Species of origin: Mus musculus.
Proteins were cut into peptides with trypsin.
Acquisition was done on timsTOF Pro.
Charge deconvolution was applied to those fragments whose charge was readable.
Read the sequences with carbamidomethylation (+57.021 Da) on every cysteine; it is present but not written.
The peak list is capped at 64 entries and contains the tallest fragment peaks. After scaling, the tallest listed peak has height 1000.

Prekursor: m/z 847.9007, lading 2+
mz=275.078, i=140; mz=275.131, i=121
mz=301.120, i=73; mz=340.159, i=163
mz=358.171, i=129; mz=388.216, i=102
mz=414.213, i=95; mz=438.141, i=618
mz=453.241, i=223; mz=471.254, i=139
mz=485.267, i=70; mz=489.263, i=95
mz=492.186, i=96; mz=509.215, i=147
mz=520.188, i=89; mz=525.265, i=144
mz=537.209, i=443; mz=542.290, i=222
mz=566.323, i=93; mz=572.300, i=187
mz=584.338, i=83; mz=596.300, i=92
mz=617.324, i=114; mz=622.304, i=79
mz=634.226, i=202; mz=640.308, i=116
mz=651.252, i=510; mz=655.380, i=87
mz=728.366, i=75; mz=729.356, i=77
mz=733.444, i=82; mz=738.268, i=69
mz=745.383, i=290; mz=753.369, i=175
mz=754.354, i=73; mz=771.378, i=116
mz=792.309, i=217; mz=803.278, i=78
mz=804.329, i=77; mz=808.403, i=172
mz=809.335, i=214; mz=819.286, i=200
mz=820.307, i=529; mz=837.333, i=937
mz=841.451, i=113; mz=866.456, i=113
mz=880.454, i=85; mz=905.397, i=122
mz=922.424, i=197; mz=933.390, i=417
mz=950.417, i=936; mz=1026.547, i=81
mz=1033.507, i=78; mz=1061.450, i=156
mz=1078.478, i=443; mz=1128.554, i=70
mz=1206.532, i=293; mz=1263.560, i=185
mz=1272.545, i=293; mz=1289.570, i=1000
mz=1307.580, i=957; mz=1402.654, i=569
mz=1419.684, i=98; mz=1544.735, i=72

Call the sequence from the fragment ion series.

For precursor m/z 847.9007 and charge 2+: neutral mass 1693.787 Da.

y ions read from the C-terminal end; the starting point is water plus a proton (19.018):
y? 275.131: +256.113 = perhaps Q + Q
y? 388.216: +113.085 = L/I
y? 489.263: +101.047 = T
y? 617.324: +128.061 = Q
y? 745.383: +128.059 = Q
Intact peptide (MH+) less the final y ion: 949.41 = an unread stretch

b series, reading in from the N-terminus, initial value a proton (1.007):
b2 275.078: +274.071 = a gap consistent with C(+57.02) + N
b3 438.141: +163.063 = Y
b4 537.209: +99.068 = V
b5 651.252: +114.043 = N
b6 837.333: +186.081 = W
b7 950.417: +113.084 = L/I
b8 1078.478: +128.061 = Q
b9 1206.532: +128.054 = Q
b10 1307.580: +101.048 = T

The steps fix [gap 274.071]YVNWLQQTL[gap 256.113], where a mass stands for residues that they leave open. L is written for L/I.

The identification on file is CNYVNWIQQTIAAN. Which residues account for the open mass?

- C(cam)N: calculated 274.074, observed 274.071
- AAN: calculated 256.117, observed 256.113
Total: 1693.788 Da calculated, 1693.787 Da from the precursor.

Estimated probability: 0.99
Peak identities: 275.131 y(3) | 388.216 y(4) | 489.263 y(5) | 617.324 y(6) | 745.383 y(7) | 275.078 b(2) | 438.141 b(3) | 537.209 b(4) | 651.252 b(5) | 837.333 b(6) | 950.417 b(7) | 1078.478 b(8) | 1206.532 b(9) | 1307.580 b(10) | 471.254 y(5)-H2O | 728.366 y(7)-NH3 | 841.451 y(8)-NH3 | 1026.547 y(9)-H2O | 520.188 b(4)-NH3 | 634.226 b(5)-NH3 | 820.307 b(6)-NH3 | 933.390 b(7)-NH3 | 1061.450 b(8)-NH3 | 1289.570 b(10)-H2O | 1402.654 b(11)-H2O | 1544.735 b(13)-H2O | 509.215 a(4) | 809.335 a(6) | 922.424 a(7) | 340.159 internal-QQT-H2O | 358.171 internal-QQT | 414.213 internal-NWI